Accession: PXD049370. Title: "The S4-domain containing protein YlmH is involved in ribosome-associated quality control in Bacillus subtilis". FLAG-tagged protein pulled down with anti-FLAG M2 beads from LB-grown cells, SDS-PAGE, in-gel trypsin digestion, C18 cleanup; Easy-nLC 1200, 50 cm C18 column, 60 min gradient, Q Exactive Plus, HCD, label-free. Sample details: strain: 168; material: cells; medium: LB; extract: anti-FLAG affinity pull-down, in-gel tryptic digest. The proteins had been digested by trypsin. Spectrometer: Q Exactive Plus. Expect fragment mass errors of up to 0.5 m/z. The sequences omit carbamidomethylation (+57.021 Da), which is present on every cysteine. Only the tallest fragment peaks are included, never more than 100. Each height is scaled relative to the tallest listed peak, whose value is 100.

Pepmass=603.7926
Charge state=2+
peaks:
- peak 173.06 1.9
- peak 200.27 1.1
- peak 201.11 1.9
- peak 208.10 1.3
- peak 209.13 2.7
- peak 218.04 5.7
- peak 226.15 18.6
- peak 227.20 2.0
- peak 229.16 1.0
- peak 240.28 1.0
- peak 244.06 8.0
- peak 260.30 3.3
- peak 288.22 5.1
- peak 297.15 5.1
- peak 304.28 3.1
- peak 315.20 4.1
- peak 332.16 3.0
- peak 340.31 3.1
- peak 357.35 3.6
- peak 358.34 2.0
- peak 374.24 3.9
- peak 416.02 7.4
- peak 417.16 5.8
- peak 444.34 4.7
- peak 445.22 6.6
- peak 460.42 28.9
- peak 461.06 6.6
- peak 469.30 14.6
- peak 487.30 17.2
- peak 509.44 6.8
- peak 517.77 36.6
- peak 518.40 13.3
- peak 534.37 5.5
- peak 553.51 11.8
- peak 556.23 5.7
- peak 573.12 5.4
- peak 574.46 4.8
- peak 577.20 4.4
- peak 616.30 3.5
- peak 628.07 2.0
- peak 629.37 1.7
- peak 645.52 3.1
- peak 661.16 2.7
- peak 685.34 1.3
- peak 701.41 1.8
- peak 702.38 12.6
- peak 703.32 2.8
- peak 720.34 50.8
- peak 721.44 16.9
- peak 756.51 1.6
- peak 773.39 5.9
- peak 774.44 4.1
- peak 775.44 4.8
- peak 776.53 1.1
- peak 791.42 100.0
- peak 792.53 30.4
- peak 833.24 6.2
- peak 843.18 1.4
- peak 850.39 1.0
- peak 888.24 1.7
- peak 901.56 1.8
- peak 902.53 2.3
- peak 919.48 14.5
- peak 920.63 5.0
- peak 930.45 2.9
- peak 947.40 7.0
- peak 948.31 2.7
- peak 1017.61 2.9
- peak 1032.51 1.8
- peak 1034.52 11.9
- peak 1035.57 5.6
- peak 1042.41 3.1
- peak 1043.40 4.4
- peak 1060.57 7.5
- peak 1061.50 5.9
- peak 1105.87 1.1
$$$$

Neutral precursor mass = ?
Applying (m/z − 1.00728) × 2 yields 1205.571 Da.

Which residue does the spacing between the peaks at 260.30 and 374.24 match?
The observed gap, 113.94, agrees with the residue mass of asparagine (N), 114.04.

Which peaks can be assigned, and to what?
m/z 260.30: y2
m/z 374.24: y3
m/z 534.37: y4
m/z 720.34: y6
m/z 791.42: y7
m/z 919.48: y8
m/z 460.42: y8(2+)
m/z 1034.52: y9
m/z 517.77: y9(2+)
m/z 553.51: y10(2+)
m/z 173.06: b2
m/z 288.22: b3
m/z 487.30: b5
m/z 244.06: b5(2+)
m/z 616.30: b6
m/z 833.24: b8
m/z 947.40: b9
m/z 1060.57: b10
m/z 702.38: y6-H2O
m/z 773.39: y7-H2O
m/z 902.53: y8-NH3
m/z 469.30: b5-H2O
m/z 930.45: b9-NH3
m/z 1042.41: b10-H2O
m/z 1043.40: b10-NH3
m/z 721.44: y6 M+1
m/z 792.53: y7 M+1
m/z 920.63: y8 M+1
m/z 948.31: b9 M+1
m/z 1035.57: y9 M+1
m/z 1061.50: b10 M+1

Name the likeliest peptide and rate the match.
TADKAEGCNIK
Posterior probability: 99%
Runners-up: none

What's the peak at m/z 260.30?
The ion y2 gives the peak at m/z 260.30; it corresponds to the last 2 residues (IK), charge 1+.

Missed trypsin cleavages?
n = 1; after K4.

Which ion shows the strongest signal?
The peak at m/z 791.42 comes from y7, that is, the last 7 residues (AEGCNIK), charge 1+.